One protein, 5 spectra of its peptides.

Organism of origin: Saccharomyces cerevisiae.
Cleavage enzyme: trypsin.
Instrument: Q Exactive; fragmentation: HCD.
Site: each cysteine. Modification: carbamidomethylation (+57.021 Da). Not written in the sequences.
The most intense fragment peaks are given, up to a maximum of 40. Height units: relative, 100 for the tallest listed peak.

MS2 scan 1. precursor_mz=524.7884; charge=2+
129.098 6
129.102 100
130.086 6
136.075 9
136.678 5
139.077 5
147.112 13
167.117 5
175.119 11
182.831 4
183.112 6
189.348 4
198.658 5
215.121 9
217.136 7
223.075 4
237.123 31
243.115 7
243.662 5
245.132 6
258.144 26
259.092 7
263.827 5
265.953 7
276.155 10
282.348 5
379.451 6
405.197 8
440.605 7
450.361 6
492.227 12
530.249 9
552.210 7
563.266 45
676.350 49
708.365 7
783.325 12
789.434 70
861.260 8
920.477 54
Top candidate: KMLIASEEK - almost certain
Peak labels: {"129.102": "y1-H2O", "130.086": "y1-NH3", "147.112": "y1", "217.136": "internal ML-CO", "243.115": "b2-NH3", "243.662": "b4²⁺", "245.132": "internal ML", "258.144": "y2-H2O", "259.092": "internal EE", "276.155": "y2", "405.197": "y3", "492.227": "y4", "563.266": "y5", "676.350": "y6", "789.434": "y7", "920.477": "y8"}

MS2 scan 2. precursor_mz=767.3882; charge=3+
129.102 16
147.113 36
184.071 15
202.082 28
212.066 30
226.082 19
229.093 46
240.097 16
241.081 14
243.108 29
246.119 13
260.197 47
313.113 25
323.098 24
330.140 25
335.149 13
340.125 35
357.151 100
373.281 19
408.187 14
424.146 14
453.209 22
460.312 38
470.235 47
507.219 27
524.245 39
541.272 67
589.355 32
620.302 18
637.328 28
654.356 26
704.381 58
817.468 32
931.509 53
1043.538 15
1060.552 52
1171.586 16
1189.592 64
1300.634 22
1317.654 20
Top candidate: NNQIAISNQQEENLDESILK - highly likely
Peak labels: {"129.102": "y1-H2O", "147.113": "y1", "184.071": "internal SN-H2O", "202.082": "internal SN", "212.066": "b2-NH3", "229.093": "b2", "243.108": "internal NQ", "260.197": "y2", "330.140": "internal SNQ", "340.125": "b3-NH3", "357.151": "b3", "373.281": "y3", "453.209": "b4-NH3", "460.312": "y4", "470.235": "b4", "524.245": "b5-NH3", "541.272": "b5", "589.355": "y5", "637.328": "b6-NH3", "654.356": "b6", "704.381": "y6", "817.468": "y7", "931.509": "y8", "1060.552": "y9", "1171.586": "y10-H2O", "1189.592": "y10", "1300.634": "y11-NH3", "1317.654": "y11"}

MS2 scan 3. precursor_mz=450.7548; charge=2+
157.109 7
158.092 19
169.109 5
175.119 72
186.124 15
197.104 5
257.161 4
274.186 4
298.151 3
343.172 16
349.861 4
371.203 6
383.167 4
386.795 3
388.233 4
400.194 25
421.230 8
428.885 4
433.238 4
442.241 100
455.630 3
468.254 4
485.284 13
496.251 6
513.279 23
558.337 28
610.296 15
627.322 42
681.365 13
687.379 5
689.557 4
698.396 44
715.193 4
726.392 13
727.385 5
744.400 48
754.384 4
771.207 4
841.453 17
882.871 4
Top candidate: RGEGINVR - almost certain
Peak labels: {"157.109": "y1-H2O", "158.092": "y1-NH3", "175.119": "y1", "197.104": "b2-NH3", "257.161": "y2-NH3", "274.186": "y2", "343.172": "b3", "371.203": "y3-NH3", "383.167": "b4-NH3", "388.233": "y3", "400.194": "b4", "442.241": "prec-NH3²⁺", "485.284": "a5", "496.251": "b5-NH3", "513.279": "b5", "558.337": "y5", "610.296": "b6-NH3", "627.322": "b6", "687.379": "y6", "698.396": "a7", "726.392": "b7", "744.400": "y7"}

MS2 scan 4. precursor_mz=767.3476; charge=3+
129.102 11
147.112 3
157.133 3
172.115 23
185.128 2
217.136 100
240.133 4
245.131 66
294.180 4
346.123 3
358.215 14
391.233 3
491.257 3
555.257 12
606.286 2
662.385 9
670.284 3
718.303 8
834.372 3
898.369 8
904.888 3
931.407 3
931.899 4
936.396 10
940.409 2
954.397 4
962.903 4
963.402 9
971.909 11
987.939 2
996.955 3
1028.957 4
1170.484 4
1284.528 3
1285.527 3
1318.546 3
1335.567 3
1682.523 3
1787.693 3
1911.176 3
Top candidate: MLIASEEKNNGSQNNDM[+15.9949]NFK - almost certain
Peak labels: {"129.102": "y1-H2O", "147.112": "y1", "157.133": "internal IA-CO", "185.128": "internal IA", "217.136": "a2", "245.131": "b2", "294.180": "y2", "346.123": "internal SEE", "358.215": "b3", "491.257": "y4-CH4SO", "555.257": "y4", "606.286": "y5-CH4SO", "670.284": "y5", "834.372": "y7-CH4SO", "898.369": "y7", "936.396": "y16²⁺", "962.903": "y17-H2O²⁺", "963.402": "y17-NH3²⁺", "971.909": "y17²⁺", "1170.484": "y10", "1284.528": "y11", "1285.527": "y11 isotope"}

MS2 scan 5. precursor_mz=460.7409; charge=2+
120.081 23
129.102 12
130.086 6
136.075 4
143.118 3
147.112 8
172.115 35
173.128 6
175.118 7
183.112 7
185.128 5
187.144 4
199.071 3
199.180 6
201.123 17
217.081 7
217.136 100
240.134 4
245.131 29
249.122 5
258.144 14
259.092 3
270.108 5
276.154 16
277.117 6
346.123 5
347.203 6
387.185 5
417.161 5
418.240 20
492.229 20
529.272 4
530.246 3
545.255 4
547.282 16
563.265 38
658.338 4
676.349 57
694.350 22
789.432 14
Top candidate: MLIASEEK - almost certain
Peak labels: {"129.102": "y1-H2O", "130.086": "y1-NH3", "147.112": "y1", "185.128": "internal IA", "199.071": "internal SE-H2O", "217.081": "internal SE", "217.136": "a2", "245.131": "b2", "258.144": "y2-H2O", "259.092": "internal EE", "276.154": "y2", "346.123": "internal SEE", "387.185": "y3-H2O", "417.161": "internal ASEE", "492.229": "y4", "545.255": "y5-H2O", "563.265": "y5", "658.338": "y6-H2O", "676.349": "y6", "789.432": "y7"}

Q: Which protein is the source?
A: Nucleoporin NUP116/NSP116 (NUP116, Q02630).

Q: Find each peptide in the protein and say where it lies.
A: NNQIAISNQQEENLDESILK (823-842), KMLIASEEK (863-871), MLIASEEK (864-871), MLIASEEKNNGSQNNDMNFK (864-883), RGEGINVR (1043-1050).

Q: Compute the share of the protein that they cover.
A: Residues covered: 49; residues in the protein: 1113; coverage: 4%.